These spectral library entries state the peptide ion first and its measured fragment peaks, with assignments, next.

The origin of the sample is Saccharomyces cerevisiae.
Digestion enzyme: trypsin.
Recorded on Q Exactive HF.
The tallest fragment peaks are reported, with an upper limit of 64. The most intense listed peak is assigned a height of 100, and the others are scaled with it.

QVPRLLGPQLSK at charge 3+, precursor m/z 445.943
-----
100.11 [25]
115.09 [6]
120.08 [13]
129.10 [63] <y1-H2O>
136.08 [16]
138.09 [6]
147.11 [24] <y1>
149.02 [8]
155.12 [8]
167.06 [20]
168.06 [5]
171.08 [18]
171.11 [9]
175.12 [6]
182.13 [38]
183.11 [39]
189.09 [14]
200.14 [26] <a2>
201.12 [26]
204.13 [24]
210.12 [12] <b2-H2O>
216.13 [7] <y2-H2O>
217.08 [14]
226.12 [8]
234.15 [20] <y2>
237.12 [10]
249.05 [10]
251.07 [8]
257.13 [15]
259.17 [25]
283.14 [7] <internal GPQ>
291.06 [4]
301.15 [4]
318.18 [8]
319.16 [15]
344.00 [4]
347.23 [4] <y3>
359.03 [30]
360.03 [100]
361.03 [6]
371.24 [7]
414.24 [9]
428.14 [17]
431.26 [9]
432.25 [11]
458.26 [3] <y4-NH3>
464.26 [20] <b4-NH3>
537.35 [4] <internal PRLLG>
545.34 [4]
549.35 [4]
555.35 [3]
572.34 [4] <y5>
577.35 [18] <b5-NH3>
629.36 [11] <y6>
690.43 [4] <b6-NH3>
734.46 [4]
746.47 [4] <b7-H2O>
747.45 [16] <b7-NH3>
762.46 [31]
847.54 [13]
875.54 [10]
944.56 [3]
971.57 [11]
1108.70 [29]
-----
Assignment confidence: 0.99

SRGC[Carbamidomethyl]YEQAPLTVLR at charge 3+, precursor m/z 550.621
-----
116.28 [4]
118.09 [9]
120.08 [10]
125.69 [4]
127.93 [4]
129.07 [8]
129.10 [100]
130.09 [7]
136.08 [86] <immonium Y>
141.10 [7]
147.11 [8]
160.31 [4]
171.08 [17]
171.11 [20]
173.13 [5]
175.12 [15] <y1>
183.15 [29]
184.60 [4]
185.09 [9]
185.17 [5]
186.12 [8]
189.09 [16]
199.18 [7]
201.12 [8]
204.13 [8]
208.24 [8]
208.26 [10]
208.28 [4]
211.14 [9]
213.09 [8]
217.08 [26]
219.08 [17]
219.14 [15]
226.15 [6]
227.18 [5]
233.13 [26]
237.12 [15]
240.10 [7]
244.17 [20]
261.12 [8]
268.17 [17]
281.11 [5]
292.17 [7]
298.64 [7]
376.15 [9]
380.16 [6]
488.32 [36] <y4>
546.36 [8]
596.26 [10] <a5>
601.41 [27] <y5>
621.33 [5]
624.26 [8] <b5>
661.37 [6]
698.46 [96] <y6>
753.30 [29] <b6>
769.50 [7] <y7>
770.31 [7]
774.47 [10]
850.36 [9]
881.35 [26] <b7>
924.40 [23]
952.42 [7]
1024.62 [8]
1364.21 [7]
-----
Assignment confidence: 0.99

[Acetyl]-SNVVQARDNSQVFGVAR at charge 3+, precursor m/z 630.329
-----
130.05 [5] <b1>
136.08 [5]
141.10 [5]
143.12 [5] <internal VA-CO>
147.11 [5]
159.09 [5]
171.11 [4] <internal VA>
175.12 [23] <y1>
185.17 [34]
186.12 [16]
187.14 [5]
189.00 [4]
209.36 [17]
213.16 [16]
226.08 [68] <b2-H2O>
240.13 [5]
244.09 [23] <b2>
244.16 [6]
298.14 [6]
315.17 [26] <a3>
343.16 [25] <b3>
402.24 [10] <y4>
447.79 [5]
549.31 [42] <y5>
586.94 [5]
648.38 [19] <y6>
671.31 [7]
705.35 [8]
724.37 [26] <y13++>
725.39 [5]
774.41 [6]
775.39 [7]
899.43 [8]
1302.65 [8] <y12-NH3>
1319.69 [15] <y12>
1448.19 [7]
1546.81 [100] <y14>
1635.20 [7]
1811.85 [8]
-----
Assignment confidence: 0.99